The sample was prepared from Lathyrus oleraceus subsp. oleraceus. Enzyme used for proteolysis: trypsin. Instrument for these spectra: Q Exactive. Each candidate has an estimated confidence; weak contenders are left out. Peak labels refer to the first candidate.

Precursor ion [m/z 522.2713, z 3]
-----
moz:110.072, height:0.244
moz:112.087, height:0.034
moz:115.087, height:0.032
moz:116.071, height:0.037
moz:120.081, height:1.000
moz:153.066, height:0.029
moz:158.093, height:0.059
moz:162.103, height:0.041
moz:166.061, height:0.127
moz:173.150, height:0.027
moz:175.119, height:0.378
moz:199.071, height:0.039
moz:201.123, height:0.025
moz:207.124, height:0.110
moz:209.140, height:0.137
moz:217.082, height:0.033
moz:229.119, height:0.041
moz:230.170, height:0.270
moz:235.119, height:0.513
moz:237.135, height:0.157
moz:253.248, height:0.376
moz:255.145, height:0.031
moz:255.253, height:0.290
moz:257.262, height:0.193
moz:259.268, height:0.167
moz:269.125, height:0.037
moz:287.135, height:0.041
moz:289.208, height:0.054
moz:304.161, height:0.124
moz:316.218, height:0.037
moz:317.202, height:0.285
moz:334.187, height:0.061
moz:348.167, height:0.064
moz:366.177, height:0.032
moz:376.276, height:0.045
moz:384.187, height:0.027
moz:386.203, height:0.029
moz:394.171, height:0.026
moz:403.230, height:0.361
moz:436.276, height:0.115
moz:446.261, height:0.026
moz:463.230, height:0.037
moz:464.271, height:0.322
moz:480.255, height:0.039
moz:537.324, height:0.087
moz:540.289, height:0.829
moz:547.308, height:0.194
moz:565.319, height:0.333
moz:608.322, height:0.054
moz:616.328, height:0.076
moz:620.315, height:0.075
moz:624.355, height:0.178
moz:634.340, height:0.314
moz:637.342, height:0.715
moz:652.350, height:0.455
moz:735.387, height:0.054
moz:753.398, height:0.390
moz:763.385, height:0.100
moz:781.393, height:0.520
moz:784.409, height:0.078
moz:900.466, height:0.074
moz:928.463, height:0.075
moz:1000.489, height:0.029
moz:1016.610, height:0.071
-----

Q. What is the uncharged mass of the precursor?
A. 1563.792 Da, calculated as (m/z − 1.00728) × 3.

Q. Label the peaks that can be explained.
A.
110.072	imm H
112.087	imm R-NH3
120.081	imm F
158.093	y1-NH3
175.119	y1
199.071	int(SE-H2O)
201.123	int(VE-CO)
207.124	int(PH-CO)
209.140	int(HV-CO)
217.082	int(SE)
229.119	int(VE)
230.170	intact tag
235.119	int(PH)
237.135	int(HV)
287.135	y2-NH3
289.208	a1
304.161	y2
317.202	b1
334.187	int(PHV)
348.167	int(HVE-H2O)
366.177	int(HVE)
386.203	y3-NH3
403.230	y3
436.276	a2
446.261	b2-H2O
463.230	int(PHVE)
464.271	b2
537.324	a3
540.289	y4
547.308	b3-H2O
565.319	b3
620.315	y5-NH3
624.355	a4
634.340	b4-H2O
637.342	y5
652.350	b4
753.398	a5
763.385	b5-H2O
781.393	b5
784.409	y6
900.466	a6
928.463	b6
1000.489	y8

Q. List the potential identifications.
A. [TMT6plex]-SFTSEFPHVER
Estimated probability: 99%
Other candidates: none close